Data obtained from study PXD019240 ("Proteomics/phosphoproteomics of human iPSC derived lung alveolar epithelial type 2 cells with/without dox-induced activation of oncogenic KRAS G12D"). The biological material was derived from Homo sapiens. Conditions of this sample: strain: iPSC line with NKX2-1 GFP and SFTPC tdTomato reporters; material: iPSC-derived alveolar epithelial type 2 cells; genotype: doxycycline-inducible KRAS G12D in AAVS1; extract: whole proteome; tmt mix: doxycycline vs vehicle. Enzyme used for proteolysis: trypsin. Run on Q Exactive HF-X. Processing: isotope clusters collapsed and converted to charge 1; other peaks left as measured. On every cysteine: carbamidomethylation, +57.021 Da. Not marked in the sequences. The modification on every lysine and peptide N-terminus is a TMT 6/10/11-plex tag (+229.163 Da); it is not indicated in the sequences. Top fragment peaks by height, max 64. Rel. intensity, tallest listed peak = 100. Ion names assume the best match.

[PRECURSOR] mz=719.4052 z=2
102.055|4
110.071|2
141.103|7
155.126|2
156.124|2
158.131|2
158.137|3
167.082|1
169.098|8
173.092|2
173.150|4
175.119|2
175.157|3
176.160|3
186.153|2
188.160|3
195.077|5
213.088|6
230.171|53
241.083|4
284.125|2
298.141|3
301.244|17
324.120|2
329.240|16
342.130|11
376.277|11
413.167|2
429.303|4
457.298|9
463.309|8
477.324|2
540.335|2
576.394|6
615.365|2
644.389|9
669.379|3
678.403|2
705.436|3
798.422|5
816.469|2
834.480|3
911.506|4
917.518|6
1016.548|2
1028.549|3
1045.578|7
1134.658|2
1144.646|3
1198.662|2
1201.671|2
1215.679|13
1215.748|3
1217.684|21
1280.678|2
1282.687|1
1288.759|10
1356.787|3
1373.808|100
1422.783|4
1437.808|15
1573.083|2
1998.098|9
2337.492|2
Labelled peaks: 102.055 (imm(E)); 230.171 (whole tag); 301.244 (a1); 329.240 (b1); 376.277 (y1); 429.303 (a2); 457.298 (b2); 463.309 (y2); 540.335 (b3-CH4SO); 576.394 (y3); 669.379 (b4-CH4SO); 705.436 (y4); 798.422 (b5-CH4SO); 816.469 (y5-H2O); 834.480 (y5); 911.506 (b6-CH4SO); 917.518 (y6-CH4SO); 1045.578 (y7-CH4SO); 1437.808 (precursor)
Candidates, best first:
  VQM[+15.9949]EELSK: 99%
Modified residues: oxidation on M3 | Chemical formula: C56[13C]8H110N12[15N]2O20S | Precursor error: +0.5 ppm | From protein: Plectin (PLEC, Q15149) | Species: Homo sapiens | Observed mass: 1436.796 Da | Residues the ladder does not order: none